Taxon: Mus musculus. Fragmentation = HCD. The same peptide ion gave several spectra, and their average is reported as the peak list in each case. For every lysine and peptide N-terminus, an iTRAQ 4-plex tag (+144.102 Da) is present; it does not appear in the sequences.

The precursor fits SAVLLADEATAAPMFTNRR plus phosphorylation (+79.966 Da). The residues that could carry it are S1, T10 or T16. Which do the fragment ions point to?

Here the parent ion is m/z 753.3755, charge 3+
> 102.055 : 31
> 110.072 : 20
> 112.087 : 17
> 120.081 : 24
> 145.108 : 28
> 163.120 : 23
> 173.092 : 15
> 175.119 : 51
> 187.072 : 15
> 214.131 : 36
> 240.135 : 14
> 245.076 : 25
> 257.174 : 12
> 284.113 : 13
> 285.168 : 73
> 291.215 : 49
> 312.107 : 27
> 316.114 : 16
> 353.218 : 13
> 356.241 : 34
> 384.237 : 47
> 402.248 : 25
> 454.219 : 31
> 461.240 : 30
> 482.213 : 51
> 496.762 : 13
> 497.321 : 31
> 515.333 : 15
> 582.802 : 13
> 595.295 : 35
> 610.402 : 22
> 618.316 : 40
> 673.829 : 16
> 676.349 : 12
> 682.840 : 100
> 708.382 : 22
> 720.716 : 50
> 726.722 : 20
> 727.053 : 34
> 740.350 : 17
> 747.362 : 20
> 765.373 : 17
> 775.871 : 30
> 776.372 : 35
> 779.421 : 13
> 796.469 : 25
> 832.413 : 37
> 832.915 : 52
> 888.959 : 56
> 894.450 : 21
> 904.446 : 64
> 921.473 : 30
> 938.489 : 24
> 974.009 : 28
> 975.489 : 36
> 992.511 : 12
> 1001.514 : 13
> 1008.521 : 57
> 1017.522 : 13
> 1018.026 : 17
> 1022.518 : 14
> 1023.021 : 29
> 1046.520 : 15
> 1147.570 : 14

S1 carries the modification: S(ph)AVLLADEATAAPMFTNRR. What is seen for b3 at 482.213, y12^2 at 682.840 and y16^2 at 888.959 fits S1 and does not fit T10. There is a fit between b3 at 482.213, y12^2 at 682.840 and y16^2 at 888.959 and S1, and none between b3 at 482.213, y12^2 at 682.840 and y16^2 at 888.959 and T16.

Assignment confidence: almost certain, 99%
Annotated peaks: 682.840 -> y12^2; 285.168 -> b2-H3PO4; 904.446 -> y7-NH3; 888.959 -> y16^2; 832.915 -> y15^2 isotope; 175.119 -> y1; 482.213 -> b3; 720.716 -> p-H3PO4^3; 384.237 -> b3-H3PO4; 618.316 -> y11^2; 832.413 -> y15^2; 975.489 -> y8-NH3; 595.295 -> b4; 776.372 -> y14^2 isotope; 454.219 -> a3; 102.055 -> immonium E; 497.321 -> b4-H3PO4; 775.871 -> y14^2; 461.240 -> y7^2; 921.473 -> y7; 145.108 -> tag ion; 974.009 -> y18^2; 312.107 -> b1; 796.469 -> b7-H3PO4; 245.076 -> int(DE); 120.081 -> immonium F; 938.489 -> y17^2; 708.382 -> b5; 610.402 -> b5-H3PO4; 894.450 -> b7; 747.362 -> p-H2O^3; 740.350 -> y13^2; 112.087 -> immonium R-NH3; 316.114 -> int(ADE); 673.829 -> y12-H2O^2; 1046.520 -> y9-NH3; 173.092 -> int(AT); 187.072 -> int(AD); 240.135 -> int(AAP); 1147.570 -> y10-NH3; 582.802 -> y10^2; 284.113 -> a1; 779.421 -> b6; 496.762 -> y8^2; 992.511 -> y8; 676.349 -> y5-NH3